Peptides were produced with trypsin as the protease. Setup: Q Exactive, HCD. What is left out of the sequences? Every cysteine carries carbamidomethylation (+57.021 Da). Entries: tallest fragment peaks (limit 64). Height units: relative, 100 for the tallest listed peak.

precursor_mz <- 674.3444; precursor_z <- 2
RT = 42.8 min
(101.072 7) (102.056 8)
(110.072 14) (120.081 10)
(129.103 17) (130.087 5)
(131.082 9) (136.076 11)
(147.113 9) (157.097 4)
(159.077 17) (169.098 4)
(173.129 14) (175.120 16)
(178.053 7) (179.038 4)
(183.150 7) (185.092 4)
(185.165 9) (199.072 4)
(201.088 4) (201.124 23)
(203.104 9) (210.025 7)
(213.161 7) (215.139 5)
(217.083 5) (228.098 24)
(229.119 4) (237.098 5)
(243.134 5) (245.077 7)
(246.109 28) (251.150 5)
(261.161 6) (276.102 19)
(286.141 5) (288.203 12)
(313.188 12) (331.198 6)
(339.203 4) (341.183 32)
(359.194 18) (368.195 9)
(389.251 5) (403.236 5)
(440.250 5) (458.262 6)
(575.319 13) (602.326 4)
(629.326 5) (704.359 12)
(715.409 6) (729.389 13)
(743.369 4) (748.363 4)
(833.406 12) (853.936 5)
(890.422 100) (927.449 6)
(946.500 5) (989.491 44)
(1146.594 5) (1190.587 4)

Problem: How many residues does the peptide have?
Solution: Number of residues: 13.

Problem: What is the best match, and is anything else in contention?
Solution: {"SASLVGEEGETLR": "99%"}

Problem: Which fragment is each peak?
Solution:
y1: 175.120
y2: 288.203
y3: 389.251
y5: 575.319
y6: 704.359
y7: 833.406
y8: 890.422
y9: 989.491
b2: 159.077
b3: 246.109
b4: 359.194
b5: 458.262
b3-H2O: 228.098
b4-H2O: 341.183
b5-H2O: 440.250
a2: 131.082
a4: 331.198
internal VG-CO: 129.103
internal VG: 157.097
internal SL-CO: 173.129
internal LV-CO: 185.165
internal SL: 201.124
internal LV: 213.161
internal TL: 215.139
internal VGE: 286.141
Imm-E: 102.056

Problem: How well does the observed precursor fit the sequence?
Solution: The calculated m/z is 674.3412, so the error is +4.8 ppm.

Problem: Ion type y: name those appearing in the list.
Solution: y1, y2, y3, y5, y6, y7, y8 and y9.